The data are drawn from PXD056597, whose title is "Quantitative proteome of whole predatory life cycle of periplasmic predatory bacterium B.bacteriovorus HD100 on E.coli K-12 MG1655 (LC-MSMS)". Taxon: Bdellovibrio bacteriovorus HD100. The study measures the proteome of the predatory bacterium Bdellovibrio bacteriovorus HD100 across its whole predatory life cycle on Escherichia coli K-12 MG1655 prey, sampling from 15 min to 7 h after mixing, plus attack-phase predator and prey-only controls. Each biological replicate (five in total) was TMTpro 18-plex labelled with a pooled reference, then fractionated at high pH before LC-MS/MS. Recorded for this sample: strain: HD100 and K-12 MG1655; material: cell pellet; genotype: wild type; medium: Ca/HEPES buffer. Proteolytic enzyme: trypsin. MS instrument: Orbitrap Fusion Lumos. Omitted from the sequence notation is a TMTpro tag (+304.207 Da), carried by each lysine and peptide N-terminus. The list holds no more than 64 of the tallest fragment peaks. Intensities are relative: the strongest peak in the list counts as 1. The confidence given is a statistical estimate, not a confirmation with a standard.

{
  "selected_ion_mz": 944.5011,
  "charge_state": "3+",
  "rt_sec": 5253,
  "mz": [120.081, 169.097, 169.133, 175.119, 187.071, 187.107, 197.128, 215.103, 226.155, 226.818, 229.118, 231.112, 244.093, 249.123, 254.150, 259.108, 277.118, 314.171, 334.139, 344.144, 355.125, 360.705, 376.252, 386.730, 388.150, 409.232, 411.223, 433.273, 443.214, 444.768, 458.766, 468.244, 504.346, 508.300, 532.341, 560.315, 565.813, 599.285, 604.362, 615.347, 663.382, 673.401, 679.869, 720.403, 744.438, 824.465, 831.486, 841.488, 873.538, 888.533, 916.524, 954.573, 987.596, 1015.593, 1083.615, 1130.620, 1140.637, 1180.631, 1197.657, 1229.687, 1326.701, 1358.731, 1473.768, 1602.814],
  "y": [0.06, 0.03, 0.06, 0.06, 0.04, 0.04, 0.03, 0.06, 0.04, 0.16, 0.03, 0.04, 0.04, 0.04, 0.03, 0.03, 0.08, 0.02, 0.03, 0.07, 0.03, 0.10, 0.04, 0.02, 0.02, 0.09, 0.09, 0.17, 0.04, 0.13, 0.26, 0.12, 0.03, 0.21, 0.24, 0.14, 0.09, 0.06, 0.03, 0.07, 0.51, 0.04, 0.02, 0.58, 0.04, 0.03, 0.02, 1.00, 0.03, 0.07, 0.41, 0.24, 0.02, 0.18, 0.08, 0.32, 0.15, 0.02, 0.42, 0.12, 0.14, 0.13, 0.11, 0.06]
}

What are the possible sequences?
QVMGPVVDVEFEGGELPAINSALR - 99%

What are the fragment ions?
imm F	120.081
internal-PA	169.097
internal-PV-CO	169.133
y1	175.119
internal-EG	187.071
internal-VD-CO	187.107
internal-PV	197.128
internal-VD	215.103
internal-VE	229.118
internal-EGG	244.093
internal-EF-CO	249.123
internal-GPV	254.150
internal-EF-H2O	259.108
internal-EF	277.118
internal-VVD	314.171
internal-FEG	334.139
internal-DVE	344.144
internal-PVVD	411.223
b1	433.273
internal-VDVE	443.214
a2	504.346
b2	532.341
y5	560.315
b3	663.382
y6	673.401
b4	720.403
y7	744.438
y8-NH3	824.465
y8	841.488
a6	888.533
b6	916.524
y9	954.573
a7	987.596
b7	1015.593
y10	1083.615
b8	1130.620
y11	1140.637
y12-NH3	1180.631
y12	1197.657
b9	1229.687
y13	1326.701
b10	1358.731
y14	1473.768
y15	1602.814